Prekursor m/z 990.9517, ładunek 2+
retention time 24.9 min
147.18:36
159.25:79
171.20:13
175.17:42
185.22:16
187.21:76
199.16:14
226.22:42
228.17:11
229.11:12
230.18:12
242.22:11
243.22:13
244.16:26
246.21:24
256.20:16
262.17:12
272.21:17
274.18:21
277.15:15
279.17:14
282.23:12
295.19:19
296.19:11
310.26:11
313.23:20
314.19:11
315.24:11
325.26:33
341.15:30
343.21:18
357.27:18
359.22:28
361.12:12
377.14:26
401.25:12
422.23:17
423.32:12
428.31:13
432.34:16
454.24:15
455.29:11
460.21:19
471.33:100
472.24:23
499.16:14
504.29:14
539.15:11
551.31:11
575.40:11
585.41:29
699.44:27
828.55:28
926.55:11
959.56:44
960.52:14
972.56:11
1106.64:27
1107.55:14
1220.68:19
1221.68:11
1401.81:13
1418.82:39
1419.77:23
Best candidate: SVSSSDPTNFMENNPQVK
Conf.: very strong, 99%
Modifications: none; Precursor mass error: -0.3 ppm; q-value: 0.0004; Taxon: Apis mellifera; Neutral mass: 1979.889 Da; Termini: one end was not made by the enzyme
Peak labels: 471.33 is y4; 159.25 is a2; 187.21 is b2; 959.56 is y8; 1418.82 is y12; 147.18 is y1; 585.41 is y5; 828.55 is y7; 699.44 is y6; 1106.64 is y9; 246.21 is y2 or a3; 1419.77 is y12 13C; 472.24 is y4 13C; 274.18 is b3; 1220.68 is y10; 343.21 is b4-H2O; 357.27 is y3-NH3; 256.20 is b3-H2O; 1107.55 is y9 13C; 960.52 is y8 13C; 361.12 is b4; 1221.68 is y10 13C; 228.17 is y2-H2O

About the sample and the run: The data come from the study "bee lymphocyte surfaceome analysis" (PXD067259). Source species: Apis mellifera. Recorded for this sample: material: hemocytes; extract: cell-surface tryptic shaving peptides. The protease used was trypsin. Acquisition details: instrument Orbitrap Exploris 240, fragmentation HCD. Low-resolution MS/MS; allow 0.5 m/z on fragment masses.